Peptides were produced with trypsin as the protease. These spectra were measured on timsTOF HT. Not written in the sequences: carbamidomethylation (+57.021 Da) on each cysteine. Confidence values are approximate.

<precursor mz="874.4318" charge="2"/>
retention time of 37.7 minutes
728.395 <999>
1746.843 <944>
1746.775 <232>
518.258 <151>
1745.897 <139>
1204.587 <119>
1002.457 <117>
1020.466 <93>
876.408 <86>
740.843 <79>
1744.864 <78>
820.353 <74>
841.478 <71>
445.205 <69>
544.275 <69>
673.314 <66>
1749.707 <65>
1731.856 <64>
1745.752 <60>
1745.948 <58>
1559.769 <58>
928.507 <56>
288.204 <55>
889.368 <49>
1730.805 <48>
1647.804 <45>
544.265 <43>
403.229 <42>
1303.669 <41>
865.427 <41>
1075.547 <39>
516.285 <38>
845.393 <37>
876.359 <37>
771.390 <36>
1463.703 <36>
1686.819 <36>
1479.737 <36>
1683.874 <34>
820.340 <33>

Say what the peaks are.
m/z 288.204: y2
m/z 403.229: y3
m/z 445.205: b4
m/z 518.258: y4
m/z 544.275: b5
m/z 673.314: b6
m/z 728.395: y6
m/z 771.390: y13-18^2
m/z 820.353: b7
m/z 841.478: y7
m/z 865.427: precursor-18^2
m/z 889.368: b8-18
m/z 928.507: y8
m/z 1002.457: b9-18
m/z 1020.466: b9
m/z 1075.547: y9
m/z 1204.587: y10
m/z 1303.669: y11
m/z 1559.769: y13

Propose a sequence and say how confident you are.
TSQQVEM[Oxidation]SIPIN[Deamidated]DLR (prob. 0.99)

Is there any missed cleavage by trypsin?
None were missed.

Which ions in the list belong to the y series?
y2, y3, y4, y6, y7, y8, y9, y10, y11 and y13.

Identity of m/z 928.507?
Peak at m/z 928.507, assigned y8: the last 8 residues (SIPINDLR), charge 1+.